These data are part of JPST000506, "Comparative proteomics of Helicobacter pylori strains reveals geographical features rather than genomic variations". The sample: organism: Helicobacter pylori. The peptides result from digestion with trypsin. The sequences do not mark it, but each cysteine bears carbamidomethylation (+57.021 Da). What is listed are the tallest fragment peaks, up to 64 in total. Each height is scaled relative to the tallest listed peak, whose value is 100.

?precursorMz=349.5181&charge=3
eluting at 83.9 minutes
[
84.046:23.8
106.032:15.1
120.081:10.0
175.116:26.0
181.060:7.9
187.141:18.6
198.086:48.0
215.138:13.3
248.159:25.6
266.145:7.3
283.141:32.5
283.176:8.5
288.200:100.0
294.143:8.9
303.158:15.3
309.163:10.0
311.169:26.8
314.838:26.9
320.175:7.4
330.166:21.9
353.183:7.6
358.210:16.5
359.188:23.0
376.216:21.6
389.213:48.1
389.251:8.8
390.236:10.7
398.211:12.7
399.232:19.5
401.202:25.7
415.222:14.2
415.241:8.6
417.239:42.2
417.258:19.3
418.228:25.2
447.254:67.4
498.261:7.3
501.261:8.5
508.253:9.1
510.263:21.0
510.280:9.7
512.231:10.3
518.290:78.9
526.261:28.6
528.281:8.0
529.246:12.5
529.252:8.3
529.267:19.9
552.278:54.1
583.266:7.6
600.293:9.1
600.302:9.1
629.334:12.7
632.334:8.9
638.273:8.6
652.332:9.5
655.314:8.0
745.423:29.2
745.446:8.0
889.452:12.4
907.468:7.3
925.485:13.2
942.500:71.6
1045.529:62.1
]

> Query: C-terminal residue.
Lysine, written K.

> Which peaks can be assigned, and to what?
518.290 is y(5) | 447.254 is y(4) | 401.202 is b(4) | 248.159 is y(2) | 84.046 is Imm-Q-NH3 | 359.188 is y(3)-NH3 | 330.166 is b(3) | 376.216 is y(3) | 529.267 is b(5) | 187.141 is a(2) | 358.210 is y(3)-H2O | 215.138 is b(2) | 512.231 is b(5)-NH3 | 600.302 is b(6) | 501.261 is y(5)-NH3 | 583.266 is b(6)-NH3

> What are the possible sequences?
1. TLDAQAAQTK (prob. 99%)

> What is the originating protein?
Sec-independent protein translocase protein TatA (tatA, A0AB37V1G9, Helicobacter pylori), residues 57 to 66.

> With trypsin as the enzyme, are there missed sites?
No missed sites.